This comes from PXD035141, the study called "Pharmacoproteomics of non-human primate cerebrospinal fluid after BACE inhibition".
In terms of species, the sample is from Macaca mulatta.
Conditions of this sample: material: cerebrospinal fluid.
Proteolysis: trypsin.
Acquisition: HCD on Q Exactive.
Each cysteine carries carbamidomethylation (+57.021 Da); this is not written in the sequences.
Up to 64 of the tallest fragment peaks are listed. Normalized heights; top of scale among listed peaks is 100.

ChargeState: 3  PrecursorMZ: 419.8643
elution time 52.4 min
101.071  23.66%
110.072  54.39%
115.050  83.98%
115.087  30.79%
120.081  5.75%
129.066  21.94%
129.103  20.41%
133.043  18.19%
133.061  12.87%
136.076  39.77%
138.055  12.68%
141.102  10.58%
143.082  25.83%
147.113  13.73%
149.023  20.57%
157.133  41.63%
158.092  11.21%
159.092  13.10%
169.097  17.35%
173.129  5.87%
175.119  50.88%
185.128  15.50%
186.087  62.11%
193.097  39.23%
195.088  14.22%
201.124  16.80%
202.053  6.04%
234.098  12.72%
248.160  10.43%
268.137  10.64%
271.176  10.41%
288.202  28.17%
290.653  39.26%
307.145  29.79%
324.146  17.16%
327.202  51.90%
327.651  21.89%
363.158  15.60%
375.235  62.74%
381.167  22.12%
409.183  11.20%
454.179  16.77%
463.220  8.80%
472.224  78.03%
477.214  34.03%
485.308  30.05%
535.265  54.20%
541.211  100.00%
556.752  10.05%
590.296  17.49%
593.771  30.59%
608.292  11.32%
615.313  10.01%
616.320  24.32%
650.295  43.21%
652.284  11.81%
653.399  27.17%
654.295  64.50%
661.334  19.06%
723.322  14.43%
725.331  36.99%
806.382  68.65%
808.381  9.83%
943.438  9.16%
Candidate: AGWHGVDCSIR (99%)
Chemical formula: C53H80N18O16S
Theoretical neutral mass: 1256.5720 Da
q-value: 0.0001
Stretches of unproven order: G5-V6
Matched peaks:
y1: 175.119
y2: 288.202
y3: 375.235
y4: 535.265
y4++: 268.137
y5: 650.295
y7: 806.382
y8: 943.438
y8++: 472.224
y10++: 593.771
b2: 129.066
b6: 608.292
b7: 723.322
y1-NH3: 158.092
y2-NH3: 271.176
y8-H2O++: 463.220
y9-NH3++: 556.752
a2: 101.071
internal-GWH: 381.167
internal-HGVD: 409.183
imm H: 110.072
imm C(cam): 133.043
imm W: 159.092